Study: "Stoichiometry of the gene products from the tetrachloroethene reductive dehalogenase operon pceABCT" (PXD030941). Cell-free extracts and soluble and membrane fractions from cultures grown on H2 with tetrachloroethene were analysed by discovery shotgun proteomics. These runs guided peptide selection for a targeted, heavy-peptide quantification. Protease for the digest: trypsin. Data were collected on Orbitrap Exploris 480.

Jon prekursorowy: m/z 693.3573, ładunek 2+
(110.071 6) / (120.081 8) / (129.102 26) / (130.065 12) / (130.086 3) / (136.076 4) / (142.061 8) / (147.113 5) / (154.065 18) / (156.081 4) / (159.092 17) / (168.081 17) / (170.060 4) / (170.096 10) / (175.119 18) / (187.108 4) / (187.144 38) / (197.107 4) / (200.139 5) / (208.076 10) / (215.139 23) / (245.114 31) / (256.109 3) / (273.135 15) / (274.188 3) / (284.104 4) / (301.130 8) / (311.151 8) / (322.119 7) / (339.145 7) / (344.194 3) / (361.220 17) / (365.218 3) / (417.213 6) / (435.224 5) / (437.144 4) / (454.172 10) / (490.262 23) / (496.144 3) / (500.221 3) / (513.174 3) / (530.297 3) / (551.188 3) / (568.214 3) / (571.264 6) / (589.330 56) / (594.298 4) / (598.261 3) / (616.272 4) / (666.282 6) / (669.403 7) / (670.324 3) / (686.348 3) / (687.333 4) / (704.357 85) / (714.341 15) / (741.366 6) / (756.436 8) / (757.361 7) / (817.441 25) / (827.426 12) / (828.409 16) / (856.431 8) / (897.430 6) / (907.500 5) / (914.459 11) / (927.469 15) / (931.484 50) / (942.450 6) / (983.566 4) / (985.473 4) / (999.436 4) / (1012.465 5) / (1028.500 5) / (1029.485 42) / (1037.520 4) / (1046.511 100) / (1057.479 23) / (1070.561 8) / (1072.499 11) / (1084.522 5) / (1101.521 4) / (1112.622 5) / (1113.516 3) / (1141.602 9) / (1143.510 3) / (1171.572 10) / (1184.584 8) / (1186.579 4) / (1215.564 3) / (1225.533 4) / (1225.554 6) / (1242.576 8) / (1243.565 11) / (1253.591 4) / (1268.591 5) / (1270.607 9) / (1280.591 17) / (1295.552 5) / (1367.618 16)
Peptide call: TIVSGIAQHYAPE
Certainty: likely, 70%
Other contenders: none of these (long shot, 30%)
Assigned peaks: 245.114 y2, 616.272 y5, 985.473 y9, 1072.499 y10, 1171.572 y11, 215.139 b2, 907.500 b9, 1070.561 b10, 1141.602 b11, 598.261 y5-H2O, 187.144 a2, 110.071 imm. H, 136.076 imm. Y